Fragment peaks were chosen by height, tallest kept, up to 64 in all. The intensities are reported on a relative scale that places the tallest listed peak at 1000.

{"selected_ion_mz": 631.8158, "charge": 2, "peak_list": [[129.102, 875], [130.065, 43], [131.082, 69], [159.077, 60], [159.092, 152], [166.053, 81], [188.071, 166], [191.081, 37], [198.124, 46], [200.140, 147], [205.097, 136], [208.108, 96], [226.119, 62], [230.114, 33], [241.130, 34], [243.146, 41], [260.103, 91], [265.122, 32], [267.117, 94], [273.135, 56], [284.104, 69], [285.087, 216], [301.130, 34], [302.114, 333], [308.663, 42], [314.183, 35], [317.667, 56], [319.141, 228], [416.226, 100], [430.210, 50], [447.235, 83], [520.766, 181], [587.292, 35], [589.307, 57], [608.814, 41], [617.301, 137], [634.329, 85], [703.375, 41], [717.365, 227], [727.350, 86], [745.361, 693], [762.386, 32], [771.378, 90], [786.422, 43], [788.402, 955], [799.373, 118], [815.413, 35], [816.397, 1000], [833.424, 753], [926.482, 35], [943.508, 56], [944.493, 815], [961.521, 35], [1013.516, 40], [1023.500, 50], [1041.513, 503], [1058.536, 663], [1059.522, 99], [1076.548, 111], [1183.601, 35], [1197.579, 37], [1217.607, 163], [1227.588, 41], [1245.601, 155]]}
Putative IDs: {"SATRGGSQAKNW": "99%"}
Modifications: none; Precursor error: +0.6 ppm; Cleavages seen: 7 of 11; Protein: Large ribosomal subunit protein eL15 (rpl-15, P91374); Neutral mass: 1261.617 Da; Order taken from the database: S1-A2, T3-R4, G5-S7
Fragment assignments:
205.10: y1
319.14: y2
447.24: y3
159.08: b2
416.23: b4
617.30: b7
745.36: b8
816.40: b9
944.49: b10
1058.54: b11
301.13: y2-H2O
302.11: y2-NH3
430.21: y3-NH3
727.35: b8-H2O
799.37: b9-NH3
926.48: b10-H2O
1041.51: b11-NH3
520.77: b11-H2O++
131.08: a2
589.31: a7
717.37: a8
788.40: a9
200.14: AK internal
243.15: KN internal
314.18: AKN internal
159.09: imm(W)

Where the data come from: This one is from Caenorhabditis elegans. Sample details: strain: syp-4::ha(ie29); gfp::cosa-1(meIs8); genotype: HA-tagged SYP-4, GFP-tagged COSA-1; material: meiotic nuclei from germline; time: young adult (48 hours after L1); medium: peptone-enriched nematode growth medium with E. coli OP50; treatment: bait: anti-HA antibody (SYP-4::HA); extract: anti-HA immunoprecipitation, in-gel digestion. Proteins were proteolysed with chymotrypsin.